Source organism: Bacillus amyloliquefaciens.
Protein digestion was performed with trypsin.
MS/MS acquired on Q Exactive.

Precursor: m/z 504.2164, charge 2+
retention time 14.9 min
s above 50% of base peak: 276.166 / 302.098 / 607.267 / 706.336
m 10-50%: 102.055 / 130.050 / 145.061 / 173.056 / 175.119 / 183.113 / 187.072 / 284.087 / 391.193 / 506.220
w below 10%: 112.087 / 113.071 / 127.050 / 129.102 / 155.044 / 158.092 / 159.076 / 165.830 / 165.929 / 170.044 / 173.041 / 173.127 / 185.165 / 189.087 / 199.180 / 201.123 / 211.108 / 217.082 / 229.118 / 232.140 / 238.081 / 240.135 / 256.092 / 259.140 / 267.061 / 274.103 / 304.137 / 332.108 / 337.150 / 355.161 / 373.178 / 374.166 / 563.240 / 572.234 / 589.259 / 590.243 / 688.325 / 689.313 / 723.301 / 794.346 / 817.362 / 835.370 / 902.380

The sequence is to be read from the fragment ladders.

The precursor m/z of 504.2164 at charge 2+ translates to a neutral mass of 1006.418 Da.

y ladder, read from the C-terminal end, beginning with water plus a proton (19.018):
y1 175.119: +156.101 = R
y2 276.166: +101.047 = T
y3 391.193: +115.027 = D
y4 506.220: +115.027 = D
y5 607.267: +101.047 = T
y6 706.336: +99.069 = V
y7 835.370: +129.034 = E
From the last y ion to the whole peptide (MH+): 172.06 = maybe D + G; order not shown

b ladder (N-terminus first), start = proton (1.007):
b2 173.056: +172.049 = maybe D + G; order not shown
b3 302.098: +129.042 = E

Partial sequence: [gap 172.049]EVTDDTR.

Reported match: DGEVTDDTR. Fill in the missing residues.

172.049 = DG (calculated 172.048)
Whole peptide: calculated 1006.420 Da, measured 1006.418.

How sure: 0.99
Annotation: 276.166 -> y2 | 607.267 -> y5 | 706.336 -> y6 | 302.098 -> b3 | 102.055 -> immonium E | 173.056 -> b2 | 145.061 -> a2 | 391.193 -> y3 | 506.220 -> y4 | 175.119 -> y1 | 284.087 -> b3-H2O | 187.072 -> internal GE | 183.113 -> internal VT-H2O | 201.123 -> internal VT | 274.103 -> a3 | 259.140 -> y2-NH3 | 835.370 -> y7 | 332.108 -> internal TDD | 374.166 -> y3-NH3 | 158.092 -> y1-NH3 | 217.082 -> internal TD | 155.044 -> b2-H2O | 817.362 -> y7-H2O | 589.259 -> y5-H2O | 229.118 -> internal EV | 211.108 -> internal EV-H2O | 688.325 -> y6-H2O | 590.243 -> y5-NH3 | 159.076 -> internal GE-CO | 173.127 -> internal VT-CO | 112.087 -> immonium R-NH3 | 689.313 -> y6-NH3 | 189.087 -> internal TD-CO | 304.137 -> y5++